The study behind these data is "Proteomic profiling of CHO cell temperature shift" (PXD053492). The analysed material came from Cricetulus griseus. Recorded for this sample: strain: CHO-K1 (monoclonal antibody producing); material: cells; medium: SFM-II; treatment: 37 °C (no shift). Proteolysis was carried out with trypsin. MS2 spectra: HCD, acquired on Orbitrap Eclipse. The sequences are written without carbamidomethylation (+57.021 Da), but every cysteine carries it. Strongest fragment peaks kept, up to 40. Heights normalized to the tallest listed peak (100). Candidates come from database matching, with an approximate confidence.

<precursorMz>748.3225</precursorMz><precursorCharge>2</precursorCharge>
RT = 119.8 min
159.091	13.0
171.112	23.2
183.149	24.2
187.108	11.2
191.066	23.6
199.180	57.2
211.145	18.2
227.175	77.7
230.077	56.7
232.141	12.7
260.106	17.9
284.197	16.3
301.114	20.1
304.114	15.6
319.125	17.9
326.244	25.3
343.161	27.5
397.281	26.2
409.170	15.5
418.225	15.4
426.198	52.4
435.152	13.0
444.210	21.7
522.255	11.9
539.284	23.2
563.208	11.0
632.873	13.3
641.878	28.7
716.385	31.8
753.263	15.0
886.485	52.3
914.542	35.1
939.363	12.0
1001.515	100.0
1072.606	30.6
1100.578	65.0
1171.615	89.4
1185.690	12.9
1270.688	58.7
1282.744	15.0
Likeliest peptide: DNLTLWTSDMQGD [very strong]
PTMs: none; Chemical formula: C62H94N16O25S; Precursor error: +0.5 ppm; Explained intensity: 25%; Bonds covered: 6 of 12; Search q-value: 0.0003; Precursor neutral mass: 1494.630 Da; Cleavage: one end was not made by the enzyme; Order taken from the database: D1-N2, L5-W6, T7-M10, G12-D13
Fragment matches:
Imm-W	159.091
y2	191.066
b2	230.077
y3-H2O	301.114
internal-TSD	304.114
y3	319.125
b3	343.161
b4-H2O	426.198
internal-TSDM	435.152
b4	444.210
b5-H2O	539.284
y7	753.263